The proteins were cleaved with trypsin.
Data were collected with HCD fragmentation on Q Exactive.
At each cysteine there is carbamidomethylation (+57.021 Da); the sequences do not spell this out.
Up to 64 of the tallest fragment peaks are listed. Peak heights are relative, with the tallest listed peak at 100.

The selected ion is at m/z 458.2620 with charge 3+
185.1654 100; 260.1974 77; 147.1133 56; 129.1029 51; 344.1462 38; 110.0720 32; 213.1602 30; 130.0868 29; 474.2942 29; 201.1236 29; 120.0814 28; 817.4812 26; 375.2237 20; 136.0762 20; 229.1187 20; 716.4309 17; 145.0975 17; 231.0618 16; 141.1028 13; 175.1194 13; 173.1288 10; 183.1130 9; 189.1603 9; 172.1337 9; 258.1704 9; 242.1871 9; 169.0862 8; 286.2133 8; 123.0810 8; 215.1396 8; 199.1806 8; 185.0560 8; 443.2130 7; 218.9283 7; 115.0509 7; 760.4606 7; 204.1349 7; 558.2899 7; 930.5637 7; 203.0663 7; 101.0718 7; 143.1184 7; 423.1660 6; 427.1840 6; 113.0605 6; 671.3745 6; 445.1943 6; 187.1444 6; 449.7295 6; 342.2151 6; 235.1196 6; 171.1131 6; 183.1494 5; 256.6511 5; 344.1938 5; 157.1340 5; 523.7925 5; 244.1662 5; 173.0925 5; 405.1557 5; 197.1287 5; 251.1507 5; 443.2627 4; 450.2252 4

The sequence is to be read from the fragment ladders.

The precursor m/z of 458.2620 at charge 3+ translates to a neutral mass of 1371.764 Da.

Start at 19.018 (water plus a proton) and follow the y series from the C-terminus:
y1 147.1133: +128.0955 = K
y2 260.1974: +113.0841 = L/I
y3 375.2237: +115.0263 = D
y4 474.2942: +99.0705 = V
y 716.4309: +242.1367 = a gap that fits E + L/I, or K + N (order open)
y 817.4812: +101.0503 = T
y 930.5637: +113.0825 = L/I
Spacing between the final y ion and MH+: 442.21 = a gap (residues unknown)

The b ladder begins at 1.007 (a proton) and is read from the N-terminus:
b2 213.1602: +212.1529 = a gap that fits L/I + V (order open)
b4 443.2130: +230.0528 = a mass that would fit D + D

Combined: <gap 212.1529><gap 230.0528>LT<gap 242.1367>VDLK. These steps give only the mass of each gap. Mass does not tell L from I, so L stands for either.

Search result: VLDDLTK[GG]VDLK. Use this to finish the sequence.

212.1529: VL, 212.152 by calculation
230.0528: DD, 230.054 by calculation
242.1367: K[GG], 242.138 by calculation
Its calculated mass is 1371.761 Da, and the precursor gives 1371.764.

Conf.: 0.99
Marked peaks: 147.1133 y1 +K, 260.1974 y2 +L, 375.2237 y3 +D, 474.2942 y4 +V, 716.4309 y5 +K[GG], 817.4812 y6 +T, 930.5637 y7 +L, 213.1602 b2 +VL, 443.2130 b4 +DD, 129.1029 y1-H2O, 130.0868 y1-NH3, 242.1871 y2-H2O, 185.1654 a2, 187.1444 int LT-CO, 197.1287 int LT-H2O, 201.1236 int LD-CO, 203.0663 int DD-CO, 215.1396 int LT, 229.1187 int LD, 231.0618 int DD, 342.2151 int K[GG]V, 344.1462 int LDD, 344.1938 int TK[GG], 443.2627 int TK[GG]V, 445.1943 int DDLT, 558.2899 int TK[GG]VD